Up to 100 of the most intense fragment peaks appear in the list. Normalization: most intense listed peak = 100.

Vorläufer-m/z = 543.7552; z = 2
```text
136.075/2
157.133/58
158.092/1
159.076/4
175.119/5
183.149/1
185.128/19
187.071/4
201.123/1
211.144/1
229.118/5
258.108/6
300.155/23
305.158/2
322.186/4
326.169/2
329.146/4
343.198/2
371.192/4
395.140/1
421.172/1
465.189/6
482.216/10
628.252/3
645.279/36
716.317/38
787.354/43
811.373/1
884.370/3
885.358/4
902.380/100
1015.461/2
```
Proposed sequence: ALDAAYC(cam)FR (prob. 99%)
Modified residues: carbamidomethylation on C7 | Calculated monoisotopic mass: 1085.4964 Da | Neutral mass: 1085.496 Da
Marked peaks: y7 (902.380); a2 (157.133); y6 (787.354); y5 (716.317); y4 (645.279); b3 (300.155); b2 (185.128); y3 (482.216); int. DAA (258.108); y3-NH3 (465.189); y1 (175.119); int. LD (229.118); int. DA (187.071); b4 (371.192); int. DA-CO (159.076); y2 (322.186); y7-NH3 (885.358); y7-H2O (884.370); y4-NH3 (628.252); y2-NH3 (305.158); Y immonium (136.075); a4 (343.198); y8 (1015.461); y1-NH3 (158.092); int. AYC(cam) (395.140); int. LD-CO (201.123); int. DAAY (421.172)

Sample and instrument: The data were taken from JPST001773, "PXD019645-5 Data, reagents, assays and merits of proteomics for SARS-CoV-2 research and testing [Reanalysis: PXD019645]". The enzyme used for digestion was trypsin. Mass spectrometer: Orbitrap Fusion Lumos.